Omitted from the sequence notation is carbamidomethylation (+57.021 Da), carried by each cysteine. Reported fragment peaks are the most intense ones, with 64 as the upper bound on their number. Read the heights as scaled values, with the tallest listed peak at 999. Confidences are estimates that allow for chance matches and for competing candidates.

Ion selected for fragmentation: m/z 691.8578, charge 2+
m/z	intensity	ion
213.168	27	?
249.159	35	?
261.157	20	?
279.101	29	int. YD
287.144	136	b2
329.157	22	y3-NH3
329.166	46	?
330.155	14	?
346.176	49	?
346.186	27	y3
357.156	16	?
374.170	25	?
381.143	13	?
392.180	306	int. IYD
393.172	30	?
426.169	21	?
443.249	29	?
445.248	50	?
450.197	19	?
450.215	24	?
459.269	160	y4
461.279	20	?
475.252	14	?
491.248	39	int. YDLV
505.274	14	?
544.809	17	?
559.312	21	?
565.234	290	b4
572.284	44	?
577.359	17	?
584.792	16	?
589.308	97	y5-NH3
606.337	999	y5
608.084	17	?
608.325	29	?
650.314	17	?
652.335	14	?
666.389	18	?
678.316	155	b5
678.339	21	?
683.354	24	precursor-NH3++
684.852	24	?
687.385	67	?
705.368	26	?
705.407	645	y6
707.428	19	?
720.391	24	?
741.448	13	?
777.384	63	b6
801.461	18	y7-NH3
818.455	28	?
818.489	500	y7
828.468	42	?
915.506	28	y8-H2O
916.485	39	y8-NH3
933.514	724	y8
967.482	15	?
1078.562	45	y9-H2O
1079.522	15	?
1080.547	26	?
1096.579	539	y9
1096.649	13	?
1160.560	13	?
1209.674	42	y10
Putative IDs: {"[+42.0106]-MIYDLVFLNGR": 0.99}
PTMs: acetylation on the N-terminus
Calculated monoisotopic mass: 1381.7064 Da
Precursor error: -3.9 ppm
Share of listed intensity explained: 83%
Bonds covered: 8 of 10

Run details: The sample under study is from Adineta vaga. Conditions of this sample: material: whole animal soluble protein extract. Proteolysis was carried out with trypsin. The spectra were recorded on timsTOF Pro.